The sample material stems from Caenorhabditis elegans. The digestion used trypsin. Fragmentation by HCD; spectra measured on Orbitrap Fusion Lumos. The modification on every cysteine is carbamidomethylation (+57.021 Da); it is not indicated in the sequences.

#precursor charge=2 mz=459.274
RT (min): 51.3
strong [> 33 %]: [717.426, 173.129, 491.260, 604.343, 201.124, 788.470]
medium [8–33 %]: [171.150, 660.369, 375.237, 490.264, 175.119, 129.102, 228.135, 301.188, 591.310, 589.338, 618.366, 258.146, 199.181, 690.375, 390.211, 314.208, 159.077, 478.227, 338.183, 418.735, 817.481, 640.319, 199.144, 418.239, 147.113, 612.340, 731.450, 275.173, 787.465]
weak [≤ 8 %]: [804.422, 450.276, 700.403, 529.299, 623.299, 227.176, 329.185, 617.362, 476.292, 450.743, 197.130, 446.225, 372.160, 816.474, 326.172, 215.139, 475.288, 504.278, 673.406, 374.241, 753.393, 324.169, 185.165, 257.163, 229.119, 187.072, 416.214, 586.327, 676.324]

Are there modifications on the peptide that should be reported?
No modification to report.

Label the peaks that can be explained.
* 175.119 = y(1) +R
* 390.211 = y(4) +GAS
* 491.260 = y(5) +T
* 604.343 = y(6) +I
* 717.426 = y(7) +L
* 201.124 = b(2) +TV
* 314.208 = b(3) +L
* 586.327 = y(6)-H2O
* 700.403 = y(7)-NH3
* 173.129 = a(2)
* 159.077 = internal-TG
* 197.130 = internal-IT-H2O
* 199.181 = internal-LI-CO
* 215.139 = internal-IT
* 227.176 = internal-LI

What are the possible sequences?
#1 TVLITGASR (98%)

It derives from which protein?
Hydroxysteroid dehydrogenase-like protein 2 (dhs-6, Q09979), residues 11 to 19.

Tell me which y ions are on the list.
y1, y4, y5, y6 and y7.

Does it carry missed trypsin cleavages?
No missed cleavages.